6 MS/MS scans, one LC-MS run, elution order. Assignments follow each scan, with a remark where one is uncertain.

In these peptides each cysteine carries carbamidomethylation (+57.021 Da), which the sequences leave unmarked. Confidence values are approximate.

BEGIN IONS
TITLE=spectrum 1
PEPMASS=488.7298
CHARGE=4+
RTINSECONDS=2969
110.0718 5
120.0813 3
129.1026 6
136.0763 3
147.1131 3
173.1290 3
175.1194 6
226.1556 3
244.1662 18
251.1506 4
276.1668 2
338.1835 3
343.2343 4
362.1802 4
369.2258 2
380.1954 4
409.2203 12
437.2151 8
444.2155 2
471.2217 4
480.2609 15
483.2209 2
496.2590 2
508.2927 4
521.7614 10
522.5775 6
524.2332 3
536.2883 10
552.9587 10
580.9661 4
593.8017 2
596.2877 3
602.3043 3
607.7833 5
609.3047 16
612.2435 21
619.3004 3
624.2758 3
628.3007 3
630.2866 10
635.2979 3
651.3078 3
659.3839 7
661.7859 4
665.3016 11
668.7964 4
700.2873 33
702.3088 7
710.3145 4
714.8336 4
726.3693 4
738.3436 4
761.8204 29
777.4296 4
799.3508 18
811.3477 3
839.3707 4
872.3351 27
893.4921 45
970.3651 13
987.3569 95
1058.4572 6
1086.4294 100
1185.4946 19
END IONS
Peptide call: SGELHVN(+0.98)GDCRPNGDVPK [fairly high, 90%]
Annotated peaks: 110.07 is Imm-H | 129.10 is y1-18 | 147.11 is y1 | 226.16 is y2-18 | 244.17 is y2 | 343.23 is y3 | 521.76 is y9^2+ | 522.58 is y14^3+ | 607.78 is y11^2+ | 651.31 is p^3+ | 665.30 is y12^2+ | 710.31 is b13-18^2+ | 714.83 is y13^2+ | 738.34 is b7

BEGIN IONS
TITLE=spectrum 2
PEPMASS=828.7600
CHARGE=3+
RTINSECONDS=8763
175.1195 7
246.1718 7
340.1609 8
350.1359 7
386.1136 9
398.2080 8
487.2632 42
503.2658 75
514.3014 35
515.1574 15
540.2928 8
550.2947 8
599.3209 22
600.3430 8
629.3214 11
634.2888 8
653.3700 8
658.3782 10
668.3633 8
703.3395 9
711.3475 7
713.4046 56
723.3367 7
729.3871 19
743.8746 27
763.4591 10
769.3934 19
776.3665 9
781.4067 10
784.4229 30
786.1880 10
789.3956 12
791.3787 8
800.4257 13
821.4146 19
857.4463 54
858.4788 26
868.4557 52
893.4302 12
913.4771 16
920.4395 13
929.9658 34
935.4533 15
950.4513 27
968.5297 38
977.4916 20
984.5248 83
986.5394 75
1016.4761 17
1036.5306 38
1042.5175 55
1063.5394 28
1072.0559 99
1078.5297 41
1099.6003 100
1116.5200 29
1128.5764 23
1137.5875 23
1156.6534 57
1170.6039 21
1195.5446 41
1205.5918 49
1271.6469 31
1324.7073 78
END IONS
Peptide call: NPQATLEELSQTKEEAPLPCVK selected as M+2 [fairly high, 90%]
Annotated peaks: 340.16 is b3 | 503.27 is y4 | 599.32 is y5-17 | 713.40 is y6 | 743.87 is y13^2+ | 800.43 is y14^2+ | 913.48 is y8 | 977.49 is y17-17^2+ | 1036.53 is y18^2+ | 1042.52 is y9 | 1063.54 is y19-17^2+ | 1072.06 is y19^2+ | 1170.60 is y10 | 1271.65 is y11

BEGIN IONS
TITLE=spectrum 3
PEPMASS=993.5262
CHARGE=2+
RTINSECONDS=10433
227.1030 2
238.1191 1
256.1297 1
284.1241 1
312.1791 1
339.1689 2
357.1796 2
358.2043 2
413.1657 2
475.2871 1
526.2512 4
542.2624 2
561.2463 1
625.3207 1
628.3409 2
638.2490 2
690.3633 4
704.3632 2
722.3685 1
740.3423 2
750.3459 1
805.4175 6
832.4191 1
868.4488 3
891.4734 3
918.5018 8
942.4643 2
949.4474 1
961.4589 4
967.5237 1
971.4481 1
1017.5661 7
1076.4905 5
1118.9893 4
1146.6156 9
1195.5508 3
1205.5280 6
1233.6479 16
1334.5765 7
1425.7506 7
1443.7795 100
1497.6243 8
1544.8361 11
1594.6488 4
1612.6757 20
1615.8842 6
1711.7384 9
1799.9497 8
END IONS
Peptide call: GQPSATPLSEVLNSQTLSR selected as M+1 [high, 99%]
Protein: Adhesion regulating molecule, putative (BN1205_064860, V5B9V4) | Residues: 249-267
Annotated peaks: 238.12 is int. PSA-18 | 256.13 is int. PSA | 357.18 is int. PSAT | 358.20 is y3-17 | 542.26 is b6 | 805.42 is y7 | 891.47 is y17-18^2+ | 918.50 is y8 | 1017.57 is y9 | 1146.62 is y10 | 1233.65 is y11 | 1425.75 is y13-18 | 1443.78 is y13 | 1544.84 is y14 | 1615.88 is y15 | 1799.95 is y17

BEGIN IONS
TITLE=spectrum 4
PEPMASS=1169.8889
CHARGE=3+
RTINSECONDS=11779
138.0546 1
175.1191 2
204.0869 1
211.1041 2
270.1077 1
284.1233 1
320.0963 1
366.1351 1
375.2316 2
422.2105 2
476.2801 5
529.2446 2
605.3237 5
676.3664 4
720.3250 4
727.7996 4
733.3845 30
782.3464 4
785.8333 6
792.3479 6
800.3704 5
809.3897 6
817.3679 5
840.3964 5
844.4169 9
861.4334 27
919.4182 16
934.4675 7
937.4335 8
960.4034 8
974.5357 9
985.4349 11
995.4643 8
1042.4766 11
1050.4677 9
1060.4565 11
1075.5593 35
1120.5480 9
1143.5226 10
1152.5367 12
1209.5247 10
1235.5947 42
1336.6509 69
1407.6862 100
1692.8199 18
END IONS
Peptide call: QLEETHAQGTMSGPEFAGN(+0.98)IATCTLQGAETVTR selected as M+1 [medium, 65%] / QLEETHAQGTMSGPEFAGNIATCTLQGAETVTR selected as M+2 [very low, 25%]
Protein: SAG-related sequence SRS19B (TGRH88_009860, A0A7J6KEY5) | Residues: 50-82
Annotated peaks, taking the likeliest candidate: 175.12 is y1 | 284.12 is int. GPE | 375.23 is y3 | 476.28 is y4 | 605.32 is y5 | 676.37 is y6 | 720.33 is b6-18 | 733.38 is y7 | 792.35 is b7-17 | 809.39 is b7 | 844.42 is y8-17 | 861.43 is y8 | 919.42 is b8-18 | 937.43 is b8 | 974.54 is y9 | 1050.47 is b20^2+ | 1075.56 is y10 | 1209.52 is b11-17 | 1235.59 is y11 | 1336.65 is y12 | 1407.69 is y13 | 1692.82 is y16

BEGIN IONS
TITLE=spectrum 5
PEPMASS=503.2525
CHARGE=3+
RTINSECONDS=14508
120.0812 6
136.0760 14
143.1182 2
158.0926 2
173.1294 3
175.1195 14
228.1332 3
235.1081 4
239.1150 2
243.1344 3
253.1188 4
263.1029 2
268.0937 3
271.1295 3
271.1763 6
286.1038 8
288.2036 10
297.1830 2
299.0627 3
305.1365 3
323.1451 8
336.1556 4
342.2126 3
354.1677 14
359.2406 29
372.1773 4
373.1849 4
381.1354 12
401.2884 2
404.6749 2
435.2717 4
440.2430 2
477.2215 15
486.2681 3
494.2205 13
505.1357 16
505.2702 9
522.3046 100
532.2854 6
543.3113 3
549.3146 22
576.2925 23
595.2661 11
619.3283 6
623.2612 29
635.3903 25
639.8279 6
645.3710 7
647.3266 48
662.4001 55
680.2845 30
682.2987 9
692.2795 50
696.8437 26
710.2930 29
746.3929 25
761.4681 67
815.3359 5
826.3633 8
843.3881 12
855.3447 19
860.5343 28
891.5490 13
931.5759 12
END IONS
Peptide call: LNELESYLYALR with an aluminium ion in place of three protons (+23.958 Da) (unlocalised) [fairly high, 90%]
Protein: DnaK family protein (BN1205_070540, B9QLT2) | Residues: 604-615
Annotated peaks: 136.08 is Imm-Y | 158.09 is y1-17 | 175.12 is y1 | 228.13 is b2 | 235.11 is int. YA | 243.13 is int. LE | 271.18 is y2-17 | 288.20 is y2 | 342.21 is y3-17 | 359.24 is y3 | 381.14 is b3 | 494.22 is b4 | 522.30 is y4 | 595.27 is a5 | 623.26 is b5 | 635.39 is y5 | 682.30 is a6 | 692.28 is b6-18 | 710.29 is b6 | 855.34 is b7-18

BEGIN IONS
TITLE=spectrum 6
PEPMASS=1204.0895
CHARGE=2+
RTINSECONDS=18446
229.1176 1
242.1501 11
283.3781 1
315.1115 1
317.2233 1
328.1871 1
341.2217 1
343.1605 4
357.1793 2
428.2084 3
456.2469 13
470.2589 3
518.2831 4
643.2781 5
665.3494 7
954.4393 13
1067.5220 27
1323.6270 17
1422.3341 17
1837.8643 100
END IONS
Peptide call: IQVDIPGCTVQQLCEFLEEK selected as M+1 [fairly high, 90%]
Protein: E1 ubiquitin-activating enzyme (TGRH88_014940, A0A7J6KC41) | Residues: 1000-1019
Annotated peaks: 229.12 is int. DI | 242.15 is b2 | 315.11 is int. PGC | 328.19 is int. VDI | 341.22 is b3 | 343.16 is int. QVD | 456.25 is b4 | 518.28 is y4 | 665.35 is y5 | 954.44 is y7 | 1067.52 is y8 | 1323.63 is y10 | 1837.86 is y15

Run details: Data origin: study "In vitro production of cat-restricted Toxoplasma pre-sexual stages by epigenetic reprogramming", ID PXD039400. The study's record names Homo sapiens and Toxoplasma gondii RH. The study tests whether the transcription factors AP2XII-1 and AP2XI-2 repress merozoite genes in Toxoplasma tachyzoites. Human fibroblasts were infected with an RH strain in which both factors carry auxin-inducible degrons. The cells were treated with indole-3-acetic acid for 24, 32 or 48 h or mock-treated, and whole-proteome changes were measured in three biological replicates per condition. Digested with trypsin. Instrument = Q Exactive HF.